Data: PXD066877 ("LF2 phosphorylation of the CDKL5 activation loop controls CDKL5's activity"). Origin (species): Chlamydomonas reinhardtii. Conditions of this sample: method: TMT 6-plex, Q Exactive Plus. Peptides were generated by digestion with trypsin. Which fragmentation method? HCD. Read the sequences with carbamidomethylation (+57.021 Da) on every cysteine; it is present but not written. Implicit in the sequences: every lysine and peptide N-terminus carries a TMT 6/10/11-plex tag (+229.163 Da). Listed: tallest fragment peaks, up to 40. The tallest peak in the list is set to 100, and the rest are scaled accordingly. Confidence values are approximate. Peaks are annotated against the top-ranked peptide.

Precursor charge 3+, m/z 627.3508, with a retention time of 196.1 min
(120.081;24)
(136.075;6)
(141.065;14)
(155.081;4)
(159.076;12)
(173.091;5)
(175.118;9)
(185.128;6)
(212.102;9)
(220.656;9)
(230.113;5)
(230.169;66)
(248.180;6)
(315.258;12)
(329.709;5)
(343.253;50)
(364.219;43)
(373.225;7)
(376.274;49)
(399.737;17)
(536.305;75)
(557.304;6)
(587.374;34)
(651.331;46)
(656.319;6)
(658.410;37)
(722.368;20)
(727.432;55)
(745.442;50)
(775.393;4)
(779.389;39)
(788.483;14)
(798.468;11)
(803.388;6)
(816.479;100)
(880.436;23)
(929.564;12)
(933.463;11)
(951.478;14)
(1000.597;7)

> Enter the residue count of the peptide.
14 residues long.

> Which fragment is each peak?
m/z 376.274: y1 +K
m/z 536.305: y2 +C
m/z 651.331: y3 +D
m/z 722.368: y4 +A
m/z 779.389: y5 +G
m/z 880.436: y6 +T
m/z 951.478: y7 +A
m/z 343.253: b1 +L
m/z 587.374: b3 +PF
m/z 658.410: b4 +A
m/z 745.442: b5 +S
m/z 816.479: b6 +A
m/z 929.564: b7 +L
m/z 1000.597: b8 +A
m/z 933.463: y7-H2O
m/z 727.432: b5-H2O
m/z 798.468: b6-H2O
m/z 315.258: a1
m/z 788.483: a6
m/z 141.065: int. AS-H2O
m/z 155.081: int. AT-H2O
m/z 159.076: int. AS
m/z 173.091: int. AT
m/z 185.128: int. AL
m/z 212.102: int. ASA-H2O
m/z 230.113: int. ASA
m/z 120.081: immonium F
m/z 230.169: whole tag

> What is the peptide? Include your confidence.
LPFASALATGADCK
Match probability: 99%

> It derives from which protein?
Uncharacterized protein (CHLRE_09g392867v5, A0A2K3DCH9), residues 3782 to 3795; the same sequence is also encoded elsewhere (other genes: 1).

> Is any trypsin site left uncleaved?
Count: 0.

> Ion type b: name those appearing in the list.
b1, b3, b4, b5, b6, b7 and b8.

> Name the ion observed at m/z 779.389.
The peak at m/z 779.389 is the ion y5, which here means the last 5 residues (GADCK), charge 1+.